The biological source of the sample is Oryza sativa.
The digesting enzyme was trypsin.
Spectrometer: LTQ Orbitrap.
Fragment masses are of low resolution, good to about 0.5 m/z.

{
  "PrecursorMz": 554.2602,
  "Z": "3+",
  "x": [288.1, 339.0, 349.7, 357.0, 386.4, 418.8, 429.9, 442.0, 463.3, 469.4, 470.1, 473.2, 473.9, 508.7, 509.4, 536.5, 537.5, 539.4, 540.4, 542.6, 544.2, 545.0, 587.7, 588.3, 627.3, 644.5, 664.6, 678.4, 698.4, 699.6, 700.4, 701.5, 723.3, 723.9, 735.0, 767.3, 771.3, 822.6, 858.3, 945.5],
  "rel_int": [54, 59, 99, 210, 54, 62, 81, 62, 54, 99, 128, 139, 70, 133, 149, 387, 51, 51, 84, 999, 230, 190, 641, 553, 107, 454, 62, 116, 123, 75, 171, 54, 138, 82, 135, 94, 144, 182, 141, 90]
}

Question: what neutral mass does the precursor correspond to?
The neutral mass is 1659.759 Da, from (m/z − 1.00728) × 3.

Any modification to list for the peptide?
Yes, specifically carbamidomethylation on C12.

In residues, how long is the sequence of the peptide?
Its length is 16 residues.

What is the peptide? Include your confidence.
QSSALSAASSAC(+57.02)DHIR (99%)

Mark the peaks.
288.1	y2
349.7	b8-H2O++
429.9	y7++ or y12+++
469.4	b5-H2O
473.2	y8++
508.7	y9++
540.4	y4
544.2	y10++
587.7	y11++
627.3	b7-H2O
644.5	y12++
678.4	b14-H2O++
698.4	b8-H2O
700.4	y5
701.5	y5 M+1
723.3	y14++
735.0	b15-H2O++
767.3	y15++
771.3	y6
858.3	y7
945.5	y8